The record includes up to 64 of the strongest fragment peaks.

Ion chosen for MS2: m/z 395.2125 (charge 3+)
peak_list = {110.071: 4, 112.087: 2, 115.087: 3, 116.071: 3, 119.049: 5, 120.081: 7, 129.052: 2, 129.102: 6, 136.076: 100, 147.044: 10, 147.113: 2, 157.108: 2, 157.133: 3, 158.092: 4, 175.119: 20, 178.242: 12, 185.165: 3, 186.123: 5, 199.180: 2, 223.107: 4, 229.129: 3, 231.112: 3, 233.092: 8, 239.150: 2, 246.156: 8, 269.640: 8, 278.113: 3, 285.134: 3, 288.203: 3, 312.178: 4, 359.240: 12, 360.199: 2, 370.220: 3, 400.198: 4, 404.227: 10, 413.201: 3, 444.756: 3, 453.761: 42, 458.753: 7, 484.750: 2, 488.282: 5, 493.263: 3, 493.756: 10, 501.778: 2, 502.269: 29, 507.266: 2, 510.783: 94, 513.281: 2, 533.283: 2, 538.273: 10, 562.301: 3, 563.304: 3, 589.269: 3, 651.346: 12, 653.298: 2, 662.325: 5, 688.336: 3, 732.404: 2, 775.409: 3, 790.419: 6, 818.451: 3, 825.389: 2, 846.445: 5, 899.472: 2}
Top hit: YNVRYELAR
Estimated confidence: 0.99
Other possibilities: -
PTMs: none
Molecular formula: C53H82N16O15
Calculated monoisotopic mass: 1182.6146 Da
Cleavages seen: 8 of 8
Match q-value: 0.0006
Observed mass: 1182.616 Da
Stretches of unproven order: none
Interpreted peaks:
R-NH3 immonium: 112.09
Y immonium: 136.08
y1-H2O: 157.11
y1-NH3: 158.09
y1: 175.12
y2-NH3: 229.13
y2: 246.16
b2: 278.11
y3: 359.24
internal NVR: 370.22
y6 2+: 404.23
b6 2+: 413.20
y7-H2O 2+: 444.76
y7 2+: 453.76
y4: 488.28
y8-H2O 2+: 501.78
y8-NH3 2+: 502.27
y8 2+: 510.78
b4: 533.28
internal RYEL: 562.30
y5: 651.35
y6-NH3: 790.42
b6: 825.39

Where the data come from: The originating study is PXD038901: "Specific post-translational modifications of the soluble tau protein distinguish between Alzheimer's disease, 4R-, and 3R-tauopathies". Sample species: Homo sapiens. Experimental condition: material: post mortem brain cortex. Protease used: trypsin. These are HCD spectra acquired on Orbitrap Fusion Lumos.